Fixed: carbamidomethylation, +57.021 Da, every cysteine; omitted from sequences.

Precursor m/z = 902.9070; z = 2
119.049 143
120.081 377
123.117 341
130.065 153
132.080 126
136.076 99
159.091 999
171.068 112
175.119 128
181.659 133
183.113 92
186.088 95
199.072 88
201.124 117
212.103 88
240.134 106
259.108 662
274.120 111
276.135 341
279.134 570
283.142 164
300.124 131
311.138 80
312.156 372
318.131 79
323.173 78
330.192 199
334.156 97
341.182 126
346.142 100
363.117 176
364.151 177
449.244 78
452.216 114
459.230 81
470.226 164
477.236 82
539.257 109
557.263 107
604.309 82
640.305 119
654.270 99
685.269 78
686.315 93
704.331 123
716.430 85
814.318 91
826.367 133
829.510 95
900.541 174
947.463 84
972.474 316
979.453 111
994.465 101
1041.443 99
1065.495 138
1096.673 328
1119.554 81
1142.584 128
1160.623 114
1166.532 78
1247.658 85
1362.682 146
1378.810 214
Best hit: LSEFYADPAATESFWA, probability 99%
PTMs: none | Monoisotopic mass: 1803.7992 Da | Matched intensity: 39% | Cleavages seen: 8 of 15 | Source protein: Uncharacterized protein Rv0034 (Rv0034, P9WM93) | Location: 116-131 | Species: Mycobacterium tuberculosis | Order not fixed by the main ion series: L1-S2, E3-F4, A6-D7, P8-A9, E12-F14, W15-A16
Labelled peaks:
| m/z | ion |
|---|---|
| 276.14 | y2 |
| 979.45 | y9 |
| 201.12 | b2 |
| 477.24 | b4 |
| 640.31 | b5 |
| 826.37 | b7 |
| 994.47 | b9 |
| 1065.50 | b10 |
| 1166.53 | b11 |
| 183.11 | b2-18 |
| 312.16 | b3-18 |
| 459.23 | b4-18 |
| 449.24 | a4 |
| 240.13 | internal PAA |
| 318.13 | internal TES |
| 341.18 | internal PAAT |
| 346.14 | internal SEF-18 |
| 364.15 | internal SEF |
| 470.23 | internal PAATE |
| 557.26 | internal PAATES |
| 120.08 | imm(F) |
| 136.08 | imm(Y) |
| 159.09 | imm(W) |
Likely also present: CMAISVAVPVGDQTAER (2+), giving y1 175.12, b3 363.12, y5 604.31, y9 972.47, y11 1142.58

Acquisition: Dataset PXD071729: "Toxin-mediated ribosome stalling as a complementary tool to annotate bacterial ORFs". This one is from Mycobacterium tuberculosis H37Rv. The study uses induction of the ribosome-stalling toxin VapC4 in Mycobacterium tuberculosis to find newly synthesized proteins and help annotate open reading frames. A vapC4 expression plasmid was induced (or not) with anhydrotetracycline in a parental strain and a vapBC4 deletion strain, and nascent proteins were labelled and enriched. Digestion was done with trypsin. Measurements were performed with Orbitrap Eclipse as the instrument.